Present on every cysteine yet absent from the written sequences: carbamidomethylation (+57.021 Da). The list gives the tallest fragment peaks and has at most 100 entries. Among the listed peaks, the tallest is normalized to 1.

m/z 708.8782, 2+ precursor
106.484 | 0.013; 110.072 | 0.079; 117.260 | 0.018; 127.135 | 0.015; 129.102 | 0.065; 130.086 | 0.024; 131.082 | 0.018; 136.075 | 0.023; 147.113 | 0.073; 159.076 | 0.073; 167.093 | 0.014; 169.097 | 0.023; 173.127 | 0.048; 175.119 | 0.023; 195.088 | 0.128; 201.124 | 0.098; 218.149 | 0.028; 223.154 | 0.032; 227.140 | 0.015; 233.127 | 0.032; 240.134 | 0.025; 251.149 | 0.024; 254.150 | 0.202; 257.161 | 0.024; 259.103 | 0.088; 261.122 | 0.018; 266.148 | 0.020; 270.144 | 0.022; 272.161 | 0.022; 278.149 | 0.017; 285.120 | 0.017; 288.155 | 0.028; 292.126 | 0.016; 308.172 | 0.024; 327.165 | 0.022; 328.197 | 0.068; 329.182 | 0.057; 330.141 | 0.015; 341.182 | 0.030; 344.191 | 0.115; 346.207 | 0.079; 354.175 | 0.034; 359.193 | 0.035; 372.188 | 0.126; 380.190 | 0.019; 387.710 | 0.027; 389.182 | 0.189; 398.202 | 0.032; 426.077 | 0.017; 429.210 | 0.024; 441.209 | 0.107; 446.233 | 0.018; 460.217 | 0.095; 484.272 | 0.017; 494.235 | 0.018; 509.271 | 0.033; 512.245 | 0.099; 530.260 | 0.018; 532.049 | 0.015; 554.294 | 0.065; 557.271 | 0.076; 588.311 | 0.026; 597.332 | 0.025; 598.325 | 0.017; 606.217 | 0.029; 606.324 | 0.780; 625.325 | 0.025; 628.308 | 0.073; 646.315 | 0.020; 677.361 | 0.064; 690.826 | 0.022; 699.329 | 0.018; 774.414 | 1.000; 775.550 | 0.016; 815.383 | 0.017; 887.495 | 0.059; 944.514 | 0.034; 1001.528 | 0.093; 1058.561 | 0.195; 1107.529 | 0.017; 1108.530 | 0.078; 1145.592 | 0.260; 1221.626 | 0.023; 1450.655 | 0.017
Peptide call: ASISGGGLPAPYQAK (prob. 0.99)
PTMs: none; Precursor error: +0.7 ppm; Share of listed intensity explained: 73%; Cleavages seen: 12 of 14; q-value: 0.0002; Protein match: Carbonic anhydrase 4 (CA4, P22748); Position in protein: 98-112; Species: Homo sapiens; Order not shown by the fragments: A1-S2
Peak annotations: 129.102 (y1-H2O) | 130.086 (y1-NH3) | 131.082 (a2) | 136.075 (imm. Y) | 147.113 (y1) | 159.076 (b2) | 169.097 (int(PA)) | 201.124 (y2-NH3) | 218.149 (y2) | 233.127 (int(PY-CO)) | 254.150 (b3-H2O) | 259.103 (int(SGGG)) | 261.122 (int(PY)) | 266.148 (int(PAP)) | 270.144 (int(SIS-H2O)) | 272.161 (b3) | 288.155 (int(SIS)) | 328.197 (y3-H2O) | 329.182 (y3-NH3) | 341.182 (b4-H2O) | 346.207 (y3) | 359.193 (b4) | 387.710 (y7^2) | 389.182 (int(PYQ)) | 398.202 (b5-H2O) | 429.210 (int(PAPY)) | 460.217 (int(APYQ)) | 509.271 (y4) | 512.245 (b7-H2O) | 530.260 (b7) | 557.271 (int(PAPYQ)) | 606.324 (y5) | 625.325 (b8-H2O) | 628.308 (int(PAPYQA)) | 677.361 (y6) | 774.414 (y7) | 887.495 (y8) | 944.514 (y9) | 1058.561 (y11) | 1145.592 (y12)

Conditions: The sample originates from Homo sapiens. Experimental condition: run type: fraction series; material: kidney cortex biopsy, pooled; fraction: gel slice 17. The protease used was trypsin. The spectra were recorded on Q Exactive HF.